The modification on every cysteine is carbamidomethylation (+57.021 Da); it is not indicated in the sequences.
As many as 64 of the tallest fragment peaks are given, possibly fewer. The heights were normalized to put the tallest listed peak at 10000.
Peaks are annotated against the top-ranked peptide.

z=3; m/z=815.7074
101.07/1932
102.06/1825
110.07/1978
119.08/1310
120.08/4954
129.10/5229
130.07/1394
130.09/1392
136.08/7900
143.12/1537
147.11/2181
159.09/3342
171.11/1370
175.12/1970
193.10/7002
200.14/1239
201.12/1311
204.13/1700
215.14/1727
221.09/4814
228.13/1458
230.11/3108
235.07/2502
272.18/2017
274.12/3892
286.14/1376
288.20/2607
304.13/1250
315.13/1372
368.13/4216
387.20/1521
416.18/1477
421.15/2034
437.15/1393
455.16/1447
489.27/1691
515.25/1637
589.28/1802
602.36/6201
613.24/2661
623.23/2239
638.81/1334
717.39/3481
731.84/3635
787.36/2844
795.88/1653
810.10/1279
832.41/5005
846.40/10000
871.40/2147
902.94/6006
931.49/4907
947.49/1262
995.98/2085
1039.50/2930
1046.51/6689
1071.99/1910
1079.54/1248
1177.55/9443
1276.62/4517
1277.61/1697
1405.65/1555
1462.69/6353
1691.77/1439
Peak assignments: 101.07 is immonium Q; 102.06 is immonium E; 129.10 is y1-H2O+; 130.09 is y1-NH3+; 136.08 is immonium Y; 147.11 is y1+; 159.09 is immonium W; 193.10 is a2+; 204.13 is y2+; 215.14 is internal IT; 221.09 is b2+; 230.11 is internal TQ; 235.07 is internal M[+15.9949]S; 274.12 is internal SW; 286.14 is internal GEV; 304.13 is b3-CH4SO+; 315.13 is internal QGE; 368.13 is b3+; 387.20 is internal SWI; 416.18 is internal TQGE; 421.15 is internal M[+15.9949]SW; 437.15 is b4-H2O+; 455.16 is b4+; 489.27 is y4+; 515.25 is y9-NH3++; 589.28 is y10++; 602.36 is y5+; 623.23 is b5-H2O+; 638.81 is y11++; 717.39 is y6+; 731.84 is y13++; 787.36 is y14-NH3++; 795.88 is y14++; 832.41 is y7+; 846.40 is y15++; 902.94 is y16++; 931.49 is y8+; 995.98 is y17++; 1039.50 is y18++; 1046.51 is y9+; 1177.55 is y10+; 1276.62 is y11+; 1405.65 is y12+; 1462.69 is y13+; 1691.77 is y15+
First choice: GYM[+15.9949]SWITQGEVMDVDDLREGK (confidence 0.99)
Modifications: oxidation on M3
Theoretical neutral mass: 2444.0988 Da
Precursor mass error: +0.6 ppm
Share of listed intensity explained: 81%
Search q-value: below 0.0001
Protein: Voltage-dependent L-type calcium channel subunit alpha-1S (Cacna1s, Q02789)
Location: 365-385
Protein's organism: Mus musculus
Measured neutral mass: 2444.100 Da

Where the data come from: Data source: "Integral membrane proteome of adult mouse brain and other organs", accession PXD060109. Taxonomy: Mus musculus. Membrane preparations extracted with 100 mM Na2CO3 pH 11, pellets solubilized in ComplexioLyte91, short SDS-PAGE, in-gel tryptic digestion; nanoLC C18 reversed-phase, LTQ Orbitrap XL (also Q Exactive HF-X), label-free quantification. Sample conditions: genotype: wild type; material: skeletal muscle; extract: integral membrane fraction (carbonate-extracted); time: adult. Digestion enzyme: trypsin.